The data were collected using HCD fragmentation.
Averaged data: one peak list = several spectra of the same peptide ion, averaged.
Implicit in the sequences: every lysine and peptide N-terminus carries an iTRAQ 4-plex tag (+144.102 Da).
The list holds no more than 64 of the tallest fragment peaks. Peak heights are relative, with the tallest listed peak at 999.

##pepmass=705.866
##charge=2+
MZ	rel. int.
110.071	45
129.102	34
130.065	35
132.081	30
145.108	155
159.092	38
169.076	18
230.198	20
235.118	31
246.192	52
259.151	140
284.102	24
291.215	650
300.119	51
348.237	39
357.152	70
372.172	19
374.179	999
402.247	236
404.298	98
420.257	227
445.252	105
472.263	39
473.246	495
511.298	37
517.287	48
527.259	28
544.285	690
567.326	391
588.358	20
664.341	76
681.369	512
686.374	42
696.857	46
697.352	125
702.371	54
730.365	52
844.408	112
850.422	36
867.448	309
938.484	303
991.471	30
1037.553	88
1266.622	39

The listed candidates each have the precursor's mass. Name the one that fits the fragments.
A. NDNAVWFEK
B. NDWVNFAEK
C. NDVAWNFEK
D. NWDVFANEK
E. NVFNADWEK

C, i.e. NDVAWNFEK. Series b and y, matched ions: 8 for A, 6 for B, 14 for C, 4 for D and 5 for E.

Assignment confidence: very strong, 99%
Interpreted peaks: 145.108 cleaved tag; 159.092 immonium W; 259.151 b1; 291.215 y1; 357.152 b2-NH3; 372.172 internal AWN; 374.179 b2; 402.247 y2-H2O; 420.257 y2; 445.252 a3; 473.246 b3; 527.259 b4-NH3; 544.285 b4; 567.326 y3; 664.341 y4-NH3; 681.369 y4; 696.857 precursor-H2O 2+; 697.352 precursor-NH3 2+; 702.371 a5; 730.365 b5; 844.408 b6; 850.422 y5-NH3; 867.448 y5; 938.484 y6; 991.471 b7; 1037.553 y7